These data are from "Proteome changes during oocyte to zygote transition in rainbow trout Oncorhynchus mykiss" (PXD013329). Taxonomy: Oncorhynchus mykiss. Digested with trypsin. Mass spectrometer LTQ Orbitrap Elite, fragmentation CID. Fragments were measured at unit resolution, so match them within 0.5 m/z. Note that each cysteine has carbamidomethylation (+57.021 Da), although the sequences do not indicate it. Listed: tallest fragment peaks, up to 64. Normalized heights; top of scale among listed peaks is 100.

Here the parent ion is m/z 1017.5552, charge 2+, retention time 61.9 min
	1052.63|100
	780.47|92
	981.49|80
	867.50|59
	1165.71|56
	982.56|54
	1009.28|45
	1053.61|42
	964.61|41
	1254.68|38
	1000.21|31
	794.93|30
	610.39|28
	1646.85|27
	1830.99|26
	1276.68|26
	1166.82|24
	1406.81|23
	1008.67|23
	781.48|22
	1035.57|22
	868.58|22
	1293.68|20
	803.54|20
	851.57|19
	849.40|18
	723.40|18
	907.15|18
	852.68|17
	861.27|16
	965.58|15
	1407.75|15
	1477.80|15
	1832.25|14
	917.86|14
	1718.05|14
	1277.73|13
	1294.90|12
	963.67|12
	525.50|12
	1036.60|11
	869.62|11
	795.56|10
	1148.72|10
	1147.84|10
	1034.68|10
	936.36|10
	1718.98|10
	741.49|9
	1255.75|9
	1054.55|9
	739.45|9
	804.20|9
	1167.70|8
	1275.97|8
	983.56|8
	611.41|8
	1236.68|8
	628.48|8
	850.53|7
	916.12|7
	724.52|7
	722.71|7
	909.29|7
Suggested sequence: SIIDQALQLANSPSAHALGK
Assignment confidence: firm
Modified residues: none
Monoisotopic mass: 2033.0906 Da
Mass error: +2.6 ppm
Cleavages seen: 13 of 19
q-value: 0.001
Peak identities: 610.39 is b6-H2O, 628.48 is b6, 723.40 is b7-H2O, 739.45 is y15²⁺, 741.49 is b7, 780.47 is y8, 781.48 is y8+i, 803.54 is y16²⁺, 849.40 is y9-H2O, 851.57 is b8-H2O, 861.27 is y17²⁺, 867.50 is y9, 868.58 is y9+i, 916.12 is b18²⁺, 964.61 is b9-H2O, 981.49 is y10, 1008.67 is precursor-H2O²⁺, 1035.57 is b10-H2O or y11-NH3, 1052.63 is y11, 1148.72 is y12-NH3, 1165.71 is y12, 1166.82 is y12+i, 1167.70 is b11, 1236.68 is b12-H2O, 1254.68 is b12, 1255.75 is b12+i, 1276.68 is y13-NH3, 1277.73 is y13-NH3+i, 1293.68 is y13, 1406.81 is y14, 1407.75 is y14+i, 1477.80 is y15, 1646.85 is b16, 1718.05 is b17, 1718.98 is b17+i, 1830.99 is b18